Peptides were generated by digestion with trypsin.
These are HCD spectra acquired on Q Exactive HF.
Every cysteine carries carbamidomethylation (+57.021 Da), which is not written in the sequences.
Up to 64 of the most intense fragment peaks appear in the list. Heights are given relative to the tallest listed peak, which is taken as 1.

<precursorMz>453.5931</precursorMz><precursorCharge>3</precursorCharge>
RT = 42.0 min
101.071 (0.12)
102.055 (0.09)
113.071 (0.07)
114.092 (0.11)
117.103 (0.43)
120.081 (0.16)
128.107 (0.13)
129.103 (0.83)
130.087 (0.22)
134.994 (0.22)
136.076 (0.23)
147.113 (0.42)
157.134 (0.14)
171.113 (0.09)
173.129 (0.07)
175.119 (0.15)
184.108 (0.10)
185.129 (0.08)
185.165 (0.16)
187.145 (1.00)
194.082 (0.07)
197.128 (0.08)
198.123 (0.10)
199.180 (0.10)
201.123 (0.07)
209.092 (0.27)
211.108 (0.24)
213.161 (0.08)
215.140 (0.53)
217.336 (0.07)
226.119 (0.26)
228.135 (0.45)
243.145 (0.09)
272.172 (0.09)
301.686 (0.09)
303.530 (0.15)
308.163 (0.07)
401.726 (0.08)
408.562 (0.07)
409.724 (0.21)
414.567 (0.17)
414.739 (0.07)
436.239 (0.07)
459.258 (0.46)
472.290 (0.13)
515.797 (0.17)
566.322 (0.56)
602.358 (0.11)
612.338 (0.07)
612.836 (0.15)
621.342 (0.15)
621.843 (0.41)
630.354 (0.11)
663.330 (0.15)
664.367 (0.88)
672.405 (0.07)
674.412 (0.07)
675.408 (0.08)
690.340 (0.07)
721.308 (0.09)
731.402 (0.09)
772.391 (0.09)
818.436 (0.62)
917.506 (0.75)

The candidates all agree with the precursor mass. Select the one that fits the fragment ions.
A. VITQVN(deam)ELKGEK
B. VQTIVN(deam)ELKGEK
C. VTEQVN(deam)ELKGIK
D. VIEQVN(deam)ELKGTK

B (VQTIVN(deam)ELKGEK). The number of matched b and y ions is 7 for A, 9 for B, 3 for C and 4 for D.

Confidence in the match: probable, 95%
Assigned peaks: Q immonium = 101.071 | E immonium = 102.055 | y1-H2O+ = 129.103 | y1-NH3+ = 130.087 | y1+ = 147.113 | b2-NH3+ = 211.108 | b2+ = 228.135 | y7++ = 409.724 | y8++ = 459.258 | y9++ = 515.797 | y10++ = 566.322 | y11-H2O++ = 621.342 | y11-NH3++ = 621.843 | y11++ = 630.354 | y7+ = 818.436 | y8+ = 917.506